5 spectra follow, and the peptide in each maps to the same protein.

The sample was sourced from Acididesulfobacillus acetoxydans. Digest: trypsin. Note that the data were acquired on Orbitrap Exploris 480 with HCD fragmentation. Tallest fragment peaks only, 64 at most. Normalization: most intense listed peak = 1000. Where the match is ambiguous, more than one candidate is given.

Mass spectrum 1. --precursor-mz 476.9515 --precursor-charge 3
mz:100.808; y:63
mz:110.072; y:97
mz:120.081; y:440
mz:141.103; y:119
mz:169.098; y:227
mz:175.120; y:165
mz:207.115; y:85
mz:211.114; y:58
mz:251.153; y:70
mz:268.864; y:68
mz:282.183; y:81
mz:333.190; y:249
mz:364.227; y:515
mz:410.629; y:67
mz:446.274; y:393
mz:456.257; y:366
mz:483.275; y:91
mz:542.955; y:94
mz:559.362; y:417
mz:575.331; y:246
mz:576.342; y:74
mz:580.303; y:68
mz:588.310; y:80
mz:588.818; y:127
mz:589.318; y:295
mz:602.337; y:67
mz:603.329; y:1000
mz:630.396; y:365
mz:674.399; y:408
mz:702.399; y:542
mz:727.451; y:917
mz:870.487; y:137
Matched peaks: 175.120 [y1] | 333.190 [y3] | 446.274 [y4] | 559.362 [y5] | 630.396 [y6] | 727.451 [y7] | 364.227 [y7²⁺] | 456.257 [b4] | 603.329 [b5] | 702.399 [b6] | 870.487 [b8] | 575.331 [a5] | 674.399 [a6] | 141.103 [internal PA-CO] | 169.098 [internal PA] | 282.183 [internal PAI] | 120.081 [F immonium]
Best candidate: RGEIFVPAILSAR (99%)

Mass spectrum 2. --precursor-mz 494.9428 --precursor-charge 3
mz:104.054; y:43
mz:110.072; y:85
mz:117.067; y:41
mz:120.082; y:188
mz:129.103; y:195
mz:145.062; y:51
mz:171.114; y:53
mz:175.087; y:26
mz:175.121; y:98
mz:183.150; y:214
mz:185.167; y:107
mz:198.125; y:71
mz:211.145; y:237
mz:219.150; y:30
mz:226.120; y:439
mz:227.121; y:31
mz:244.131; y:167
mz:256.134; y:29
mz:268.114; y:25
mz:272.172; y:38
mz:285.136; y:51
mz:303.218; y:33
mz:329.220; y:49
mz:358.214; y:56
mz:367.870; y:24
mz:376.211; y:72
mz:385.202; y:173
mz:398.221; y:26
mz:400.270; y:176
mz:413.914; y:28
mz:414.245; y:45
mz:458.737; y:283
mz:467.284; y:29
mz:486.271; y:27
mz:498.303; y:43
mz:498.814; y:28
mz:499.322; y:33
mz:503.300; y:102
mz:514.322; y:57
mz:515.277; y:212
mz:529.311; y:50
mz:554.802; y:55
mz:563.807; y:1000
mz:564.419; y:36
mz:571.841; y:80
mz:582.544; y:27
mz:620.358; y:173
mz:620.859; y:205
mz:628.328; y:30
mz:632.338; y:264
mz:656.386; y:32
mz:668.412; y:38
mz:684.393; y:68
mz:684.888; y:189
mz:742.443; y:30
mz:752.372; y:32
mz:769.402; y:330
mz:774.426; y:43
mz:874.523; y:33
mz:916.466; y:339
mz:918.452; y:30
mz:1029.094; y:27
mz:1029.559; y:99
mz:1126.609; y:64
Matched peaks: 175.121 [y1] | 503.300 [y4] | 632.338 [y5] | 769.402 [y6] | 385.202 [y6²⁺] | 916.466 [y7] | 458.737 [y7²⁺] | 1029.559 [y8] | 515.277 [y8²⁺] | 1126.609 [y9] | 563.807 [y9²⁺] | 620.358 [y10²⁺] | 145.062 [b2] | 244.131 [b3] | 554.802 [b10²⁺] | 358.214 [y3-NH3] | 486.271 [y4-NH3] | 752.372 [y6-NH3] | 226.120 [b3-H2O] | 117.067 [a2] | 183.150 [internal IP-CO] | 211.145 [internal IP] | 285.136 [internal FH] | 398.221 [internal LFH] | 110.072 [H immonium] | 120.082 [F immonium] | 620.859 [y10²⁺ isotope]
Best candidate: GSVIPLFHEQISR (99%)

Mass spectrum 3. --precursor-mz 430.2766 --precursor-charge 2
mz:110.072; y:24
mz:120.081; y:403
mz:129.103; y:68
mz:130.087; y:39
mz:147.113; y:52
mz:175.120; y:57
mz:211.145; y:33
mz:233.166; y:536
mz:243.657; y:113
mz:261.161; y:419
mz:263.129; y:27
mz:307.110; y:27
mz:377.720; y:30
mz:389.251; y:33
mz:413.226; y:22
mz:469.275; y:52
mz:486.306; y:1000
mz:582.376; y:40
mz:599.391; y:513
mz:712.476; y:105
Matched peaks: 175.120 [y1] | 389.251 [y3] | 486.306 [y4] | 243.657 [y4²⁺] | 599.391 [y5] | 712.476 [y6] | 261.161 [b2] | 469.275 [y4-NH3] | 233.166 [a2] | 211.145 [internal LP] | 120.081 [F immonium]
Best candidate: FLLPLTR (99%)

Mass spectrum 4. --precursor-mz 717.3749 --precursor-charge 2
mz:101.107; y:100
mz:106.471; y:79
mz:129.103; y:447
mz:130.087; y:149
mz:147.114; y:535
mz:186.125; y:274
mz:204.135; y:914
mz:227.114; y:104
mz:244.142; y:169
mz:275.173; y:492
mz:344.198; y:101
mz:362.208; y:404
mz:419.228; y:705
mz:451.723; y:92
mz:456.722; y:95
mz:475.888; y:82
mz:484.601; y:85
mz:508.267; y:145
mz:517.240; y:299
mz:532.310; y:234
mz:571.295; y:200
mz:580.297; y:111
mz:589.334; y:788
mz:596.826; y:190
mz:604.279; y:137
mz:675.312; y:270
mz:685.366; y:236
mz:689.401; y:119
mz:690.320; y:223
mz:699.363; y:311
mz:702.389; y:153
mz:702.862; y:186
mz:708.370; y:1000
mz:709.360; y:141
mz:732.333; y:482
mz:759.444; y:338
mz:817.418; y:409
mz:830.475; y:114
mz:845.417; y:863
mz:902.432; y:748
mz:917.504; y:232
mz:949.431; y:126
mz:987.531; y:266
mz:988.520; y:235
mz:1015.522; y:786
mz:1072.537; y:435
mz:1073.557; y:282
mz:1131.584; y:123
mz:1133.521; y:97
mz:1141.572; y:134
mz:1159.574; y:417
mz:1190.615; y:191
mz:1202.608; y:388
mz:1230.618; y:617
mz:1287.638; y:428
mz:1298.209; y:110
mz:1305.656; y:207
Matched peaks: 147.114 [y1] | 204.135 [y2] | 275.173 [y3] | 362.208 [y4] | 419.228 [y5] | 532.310 [y6] | 589.334 [y7] | 759.444 [y9] | 830.475 [y10] | 917.504 [y11] | 1190.615 [y14] | 244.142 [b2] | 517.240 [b5] | 604.279 [b6] | 675.312 [b7] | 732.333 [b8] | 845.417 [b9] | 902.432 [b10] | 451.723 [b10²⁺] | 1015.522 [b11] | 508.267 [b11²⁺] | 1072.537 [b12] | 1159.574 [b13] | 580.297 [b13²⁺] | 1230.618 [b14] | 1287.638 [b15] | 129.103 [y1-H2O] | 130.087 [y1-NH3] | 186.125 [y2-H2O] | 344.198 [y4-H2O] | 227.114 [b2-NH3] | 1141.572 [b13-H2O] | 571.295 [b13-H2O²⁺] | 817.418 [a9] | 987.531 [a11] | 1131.584 [a13] | 708.370 [precursor-H2O²⁺] | 101.107 [K immonium]
Best candidate: SRGSESAGIGLGSAGK (99%)

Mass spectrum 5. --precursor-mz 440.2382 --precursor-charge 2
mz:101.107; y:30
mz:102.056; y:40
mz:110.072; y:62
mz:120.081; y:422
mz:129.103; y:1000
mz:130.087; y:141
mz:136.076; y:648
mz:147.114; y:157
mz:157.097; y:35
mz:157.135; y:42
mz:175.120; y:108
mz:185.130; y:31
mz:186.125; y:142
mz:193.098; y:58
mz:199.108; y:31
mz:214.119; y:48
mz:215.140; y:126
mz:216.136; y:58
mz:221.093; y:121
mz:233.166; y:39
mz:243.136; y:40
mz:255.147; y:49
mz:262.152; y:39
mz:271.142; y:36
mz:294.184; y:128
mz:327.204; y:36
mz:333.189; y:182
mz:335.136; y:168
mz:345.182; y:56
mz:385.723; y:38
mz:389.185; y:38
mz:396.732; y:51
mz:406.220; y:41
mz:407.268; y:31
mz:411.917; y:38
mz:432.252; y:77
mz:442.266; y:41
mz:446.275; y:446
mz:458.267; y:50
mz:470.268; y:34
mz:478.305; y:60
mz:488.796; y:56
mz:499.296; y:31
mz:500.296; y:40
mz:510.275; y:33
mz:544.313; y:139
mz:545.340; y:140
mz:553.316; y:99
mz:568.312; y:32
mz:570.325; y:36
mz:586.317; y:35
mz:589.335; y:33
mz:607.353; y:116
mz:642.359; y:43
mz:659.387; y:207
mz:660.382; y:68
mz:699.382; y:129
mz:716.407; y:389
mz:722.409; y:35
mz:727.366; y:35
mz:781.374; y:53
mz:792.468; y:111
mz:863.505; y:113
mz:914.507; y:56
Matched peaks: 175.120 [y1] | 262.152 [y2] | 333.189 [y3] | 446.275 [y4] | 545.340 [y5] | 659.387 [y6] | 716.407 [y7] | 221.093 [b2] | 335.136 [b3] | 642.359 [y6-NH3] | 699.382 [y7-NH3] | 193.098 [a2] | 271.142 [internal GNV] | 327.204 [internal NVL] | 136.076 [Y immonium]
Best candidate: YGNVLASR (99%)
Probable co-eluting peptide: SKELAGKEALFK (3+, m/z 440.92): 147.114 [y1] | 216.136 [b2] | 294.184 [y2] | 407.268 [y3] | 478.305 [y4] | 792.468 [y7] | 863.505 [y8]

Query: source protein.
Polysaccharide biosynthesis protein (DEACI_0991, A0A8S0W239).

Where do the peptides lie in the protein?
SRGSESAGIGLGSAGK (72-87), YGNVLASR (224-231), GSVIPLFHEQISR (232-244), FLLPLTR (258-264), RGEIFVPAILSAR (278-290).

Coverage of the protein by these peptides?
57 of 398 residues (14%).